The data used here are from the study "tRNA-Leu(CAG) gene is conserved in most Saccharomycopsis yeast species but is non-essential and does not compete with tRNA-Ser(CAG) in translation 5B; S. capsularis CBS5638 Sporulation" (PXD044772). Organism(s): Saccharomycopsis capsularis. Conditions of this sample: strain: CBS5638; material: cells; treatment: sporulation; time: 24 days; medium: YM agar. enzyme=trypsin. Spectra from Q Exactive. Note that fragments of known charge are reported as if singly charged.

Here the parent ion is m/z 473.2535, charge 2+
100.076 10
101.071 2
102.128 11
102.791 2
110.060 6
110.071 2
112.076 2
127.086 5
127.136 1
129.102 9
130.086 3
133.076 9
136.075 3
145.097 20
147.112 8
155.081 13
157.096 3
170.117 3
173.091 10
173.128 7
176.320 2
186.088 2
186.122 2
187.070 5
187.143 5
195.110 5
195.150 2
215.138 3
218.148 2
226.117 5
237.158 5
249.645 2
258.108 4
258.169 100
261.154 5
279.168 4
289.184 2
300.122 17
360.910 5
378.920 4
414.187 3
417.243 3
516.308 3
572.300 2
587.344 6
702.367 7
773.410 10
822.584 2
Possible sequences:
#1 ATADAVQAAK: 0.99
Formula: C39H68N12O15; Precursor error: -0.3 ppm; Bond coverage: 8 of 9; Neutral mass: 944.492 Da; Termini: one end was not made by the enzyme
Peak assignments: 145.097 a2, 155.081 b2-H2O, 773.410 y8, 173.091 b2, 129.102 y1-H2O, 147.112 y1, 702.367 y7, 587.344 y6, 226.117 b3-H2O, 258.108 internal-ADA, 516.308 y5, 417.243 y4, 130.086 y1-NH3, 289.184 y3, 218.148 y2, 101.071 imm Q